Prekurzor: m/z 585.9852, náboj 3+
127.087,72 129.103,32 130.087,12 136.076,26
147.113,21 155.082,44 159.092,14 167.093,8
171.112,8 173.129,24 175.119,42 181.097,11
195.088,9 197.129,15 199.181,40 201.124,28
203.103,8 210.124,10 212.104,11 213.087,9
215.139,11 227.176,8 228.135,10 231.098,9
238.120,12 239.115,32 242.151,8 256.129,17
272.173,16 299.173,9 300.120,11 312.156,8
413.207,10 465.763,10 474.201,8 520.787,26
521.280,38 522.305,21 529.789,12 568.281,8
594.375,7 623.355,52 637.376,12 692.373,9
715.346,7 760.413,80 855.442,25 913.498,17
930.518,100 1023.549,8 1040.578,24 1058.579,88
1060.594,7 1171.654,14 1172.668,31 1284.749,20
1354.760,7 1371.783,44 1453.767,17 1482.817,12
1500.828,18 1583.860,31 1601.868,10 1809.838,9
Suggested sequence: GPTESLIQGLHTSLFR
How sure: secure
Modified residues: none | Elemental formula: C78H126N22O24 | Monoisotopic mass: 1754.9315 Da | Bonds covered: 11 of 15 | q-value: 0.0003 | Residues whose order the peaks leave open: G1-P2, G9-L10, S13-F15
Peak labels:
127.087,72 [a2] 129.103,32 [n/a] 130.087,12 [n/a] 136.076,26 [n/a]
147.113,21 [n/a] 155.082,44 [b2] 159.092,14 [n/a] 167.093,8 [n/a]
171.112,8 [internal GL] 173.129,24 [internal SL-CO] 175.119,42 [y1] 181.097,11 [n/a]
195.088,9 [n/a] 197.129,15 [n/a] 199.181,40 [internal LI-CO] 201.124,28 [internal SL]
203.103,8 [internal TE-CO] 210.124,10 [n/a] 212.104,11 [n/a] 213.087,9 [internal TE-H2O]
215.139,11 [n/a] 227.176,8 [internal LI] 228.135,10 [a3] 231.098,9 [internal TE]
238.120,12 [b3-H2O] 239.115,32 [internal HT] 242.151,8 [internal IQ] 256.129,17 [b3]
272.173,16 [n/a] 299.173,9 [internal IQG] 300.120,11 [n/a] 312.156,8 [n/a]
413.207,10 [n/a] 465.763,10 [y8 2+] 474.201,8 [n/a] 520.787,26 [y9-H2O 2+]
521.280,38 [y9-NH3 2+] 522.305,21 [y4] 529.789,12 [y9 2+] 568.281,8 [n/a]
594.375,7 [n/a] 623.355,52 [y5] 637.376,12 [n/a] 692.373,9 [n/a]
715.346,7 [n/a] 760.413,80 [y6] 855.442,25 [n/a] 913.498,17 [y8-NH3]
930.518,100 [y8] 1023.549,8 [n/a] 1040.578,24 [y9-H2O] 1058.579,88 [y9]
1060.594,7 [n/a] 1171.654,14 [y10] 1172.668,31 [n/a] 1284.749,20 [y11]
1354.760,7 [y12-NH3] 1371.783,44 [y12] 1453.767,17 [n/a] 1482.817,12 [y13-H2O]
1500.828,18 [y13] 1583.860,31 [y14-H2O] 1601.868,10 [y14] 1809.838,9 [n/a]

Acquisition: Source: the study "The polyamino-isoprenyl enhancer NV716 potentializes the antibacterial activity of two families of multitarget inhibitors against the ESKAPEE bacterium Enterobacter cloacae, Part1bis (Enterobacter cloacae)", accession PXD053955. The biological source of the sample is Enterobacter cloacae. Sample details: strain: ATCC 23355; material: cell lysate; extract: streptavidin enrichment of click-labelled proteins. Cleaved with trypsin. Analysis was carried out on Q Exactive Plus. The software merged each recognised isotope cluster into one peak at charge 1.